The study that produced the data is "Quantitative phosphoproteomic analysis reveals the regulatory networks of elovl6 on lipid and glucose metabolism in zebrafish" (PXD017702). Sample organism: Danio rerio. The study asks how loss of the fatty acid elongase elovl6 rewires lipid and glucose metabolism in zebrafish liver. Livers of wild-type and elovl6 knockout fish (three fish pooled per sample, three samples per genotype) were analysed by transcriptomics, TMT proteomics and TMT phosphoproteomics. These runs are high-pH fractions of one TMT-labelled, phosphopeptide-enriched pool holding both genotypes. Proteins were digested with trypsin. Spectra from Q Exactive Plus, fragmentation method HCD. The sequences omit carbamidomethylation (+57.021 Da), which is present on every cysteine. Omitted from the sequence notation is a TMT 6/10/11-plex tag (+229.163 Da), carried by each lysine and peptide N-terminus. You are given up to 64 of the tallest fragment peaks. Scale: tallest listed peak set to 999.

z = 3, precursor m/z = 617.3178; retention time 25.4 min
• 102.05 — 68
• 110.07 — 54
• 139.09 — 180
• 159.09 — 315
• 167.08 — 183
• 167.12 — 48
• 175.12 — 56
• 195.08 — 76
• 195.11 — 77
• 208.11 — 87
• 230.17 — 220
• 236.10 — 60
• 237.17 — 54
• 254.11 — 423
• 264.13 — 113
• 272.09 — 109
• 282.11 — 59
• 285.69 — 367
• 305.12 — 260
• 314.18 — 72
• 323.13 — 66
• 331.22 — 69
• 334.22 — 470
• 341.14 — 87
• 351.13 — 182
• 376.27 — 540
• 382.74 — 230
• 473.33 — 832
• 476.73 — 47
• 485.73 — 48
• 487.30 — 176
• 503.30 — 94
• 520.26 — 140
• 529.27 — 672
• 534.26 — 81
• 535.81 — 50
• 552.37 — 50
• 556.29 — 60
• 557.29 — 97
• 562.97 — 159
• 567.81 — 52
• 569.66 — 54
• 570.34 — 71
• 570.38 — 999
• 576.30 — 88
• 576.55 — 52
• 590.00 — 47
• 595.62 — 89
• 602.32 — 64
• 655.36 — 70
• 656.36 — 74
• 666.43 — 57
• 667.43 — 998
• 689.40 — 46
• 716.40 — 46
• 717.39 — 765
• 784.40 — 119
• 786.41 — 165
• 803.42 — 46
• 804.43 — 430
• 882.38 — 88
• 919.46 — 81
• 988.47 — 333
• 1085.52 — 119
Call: TTADVSDS(ph)PPPPK 98%
Elemental formula: C72[13C]8H131N16[15N]2O29P | Precursor error: +2.1 ppm | Intensity explained: 59% | Bond coverage: 10 of 12 | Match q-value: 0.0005 | Measured neutral mass: 1848.932 Da | Stretches of unproven order: T2-A3, D4-V5
Ions assigned:
167.12  PP-CO internal
195.11  PP internal
230.17  whole tag
237.17  y2++
285.69  y3++
331.22  b1
334.22  y4++
376.27  y1
382.74  y5++
473.33  y2
503.30  b3
552.37  y3-H2O
567.81  y9-H3PO4++
570.38  y3
667.43  y4
689.40  a5
717.39  b5
786.41  b6-H2O
804.43  b6
919.46  b7
988.47  b8-H3PO4
1085.52  b9-H3PO4